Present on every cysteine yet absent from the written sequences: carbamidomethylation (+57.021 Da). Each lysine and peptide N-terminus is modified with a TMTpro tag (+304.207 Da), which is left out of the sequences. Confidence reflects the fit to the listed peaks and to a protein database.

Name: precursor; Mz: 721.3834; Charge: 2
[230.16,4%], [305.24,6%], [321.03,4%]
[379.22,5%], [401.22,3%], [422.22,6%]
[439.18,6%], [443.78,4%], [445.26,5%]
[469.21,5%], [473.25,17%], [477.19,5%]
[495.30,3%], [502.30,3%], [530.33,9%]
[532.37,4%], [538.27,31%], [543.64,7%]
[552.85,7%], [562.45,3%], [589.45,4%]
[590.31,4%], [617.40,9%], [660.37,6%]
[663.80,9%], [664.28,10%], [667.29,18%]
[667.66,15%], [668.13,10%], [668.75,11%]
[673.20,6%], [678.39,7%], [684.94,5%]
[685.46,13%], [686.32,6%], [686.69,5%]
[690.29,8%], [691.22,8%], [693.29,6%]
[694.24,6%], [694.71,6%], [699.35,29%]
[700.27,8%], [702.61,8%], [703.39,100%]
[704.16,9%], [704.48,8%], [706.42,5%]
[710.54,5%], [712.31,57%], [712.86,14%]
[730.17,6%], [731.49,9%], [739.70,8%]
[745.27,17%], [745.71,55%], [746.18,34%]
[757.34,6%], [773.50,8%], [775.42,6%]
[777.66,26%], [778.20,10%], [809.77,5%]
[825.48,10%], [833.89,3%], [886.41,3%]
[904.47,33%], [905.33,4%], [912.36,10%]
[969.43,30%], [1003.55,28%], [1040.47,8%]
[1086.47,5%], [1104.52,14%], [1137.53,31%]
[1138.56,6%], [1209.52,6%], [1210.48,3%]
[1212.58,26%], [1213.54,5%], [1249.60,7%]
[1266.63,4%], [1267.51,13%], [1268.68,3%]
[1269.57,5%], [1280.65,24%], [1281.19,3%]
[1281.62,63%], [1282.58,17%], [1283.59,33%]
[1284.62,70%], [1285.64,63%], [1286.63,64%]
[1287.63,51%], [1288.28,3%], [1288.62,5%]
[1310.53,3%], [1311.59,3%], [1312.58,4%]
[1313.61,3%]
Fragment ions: y3 439.18; y4 538.27; y5 667.29; y7 825.48; y8 912.36; y9 969.43; y10 1040.47; b2 473.25; b3 530.33; b4 617.40; b6 775.42; b7 904.47; b8 1003.55; b9 1104.52; b10 1267.51; y3-NH3 422.22; b6-H2O 757.34; b7-H2O 886.41; b9-H2O 1086.47; b10-H2O 1249.60; a2 445.26; a3 502.30; precursor-H2O^2+ 712.31; b7 M+1 905.33; b10 M+1 1268.68
Top candidate: PAGSGTEVTYR (99%)
Modified residues: only the fixed ones
Theoretical neutral mass: 1440.7533 Da
Matched intensity: 24%
Organism: Streptomyces formicae
Precursor neutral mass: 1440.752 Da

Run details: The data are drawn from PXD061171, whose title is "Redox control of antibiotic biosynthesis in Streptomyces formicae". Taxon: Streptomyces formicae. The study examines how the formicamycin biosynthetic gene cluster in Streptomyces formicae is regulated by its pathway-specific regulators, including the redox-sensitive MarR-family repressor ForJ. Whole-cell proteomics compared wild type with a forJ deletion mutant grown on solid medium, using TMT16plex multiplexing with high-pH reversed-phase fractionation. Conditions of this sample: material: whole-cell biomass; medium: SFM agar; time: 5 days growth. Protein digestion was performed with trypsin. Instrument: Orbitrap Eclipse, CID. The fragment scans are low resolution (about ±0.5 m/z).